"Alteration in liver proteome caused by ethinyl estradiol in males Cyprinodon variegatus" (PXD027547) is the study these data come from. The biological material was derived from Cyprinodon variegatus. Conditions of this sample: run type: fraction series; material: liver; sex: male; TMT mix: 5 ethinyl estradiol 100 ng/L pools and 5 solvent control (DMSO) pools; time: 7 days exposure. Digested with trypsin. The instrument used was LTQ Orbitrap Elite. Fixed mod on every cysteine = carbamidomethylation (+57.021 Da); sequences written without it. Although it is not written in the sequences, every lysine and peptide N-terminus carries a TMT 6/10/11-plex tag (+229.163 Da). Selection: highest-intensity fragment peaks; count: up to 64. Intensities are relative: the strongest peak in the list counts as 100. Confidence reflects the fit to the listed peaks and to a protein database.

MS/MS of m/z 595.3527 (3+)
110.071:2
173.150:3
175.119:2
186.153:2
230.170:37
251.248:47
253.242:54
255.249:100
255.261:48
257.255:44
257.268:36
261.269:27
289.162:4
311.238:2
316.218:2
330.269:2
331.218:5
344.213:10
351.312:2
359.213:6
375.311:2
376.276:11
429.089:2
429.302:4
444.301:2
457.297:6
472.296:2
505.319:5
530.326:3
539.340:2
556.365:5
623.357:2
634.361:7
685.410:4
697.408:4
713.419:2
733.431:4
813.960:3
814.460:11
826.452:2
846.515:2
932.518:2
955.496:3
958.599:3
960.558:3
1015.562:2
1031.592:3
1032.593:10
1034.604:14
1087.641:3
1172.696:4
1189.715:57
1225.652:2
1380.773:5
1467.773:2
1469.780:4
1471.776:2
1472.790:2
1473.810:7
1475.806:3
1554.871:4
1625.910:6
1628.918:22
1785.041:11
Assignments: 376.276 y1 +K | 539.340 y2 +Y | 697.408 y4 +TG | 826.452 y5 +E | 955.496 y6 +E | 713.419 y8 2+ +LK | 359.213 b1 +E | 472.296 b2 +L | 958.599 b4 +KE | 1087.641 b5 +E | 623.357 b7 2+ +TG | 331.218 a1 | 444.301 a2 | 230.170 tag ion
Top candidate: ELKEETGYK (probable, 90%)
PTMs: only the fixed ones
Chemical formula: C72[13C]12H137N14[15N]3O24
Theoretical neutral mass: 1783.0336 Da
Precursor error: +1.5 ppm
Intensity explained: 12%
Measured neutral mass: 1783.036 Da
Order taken from the database: T6-G7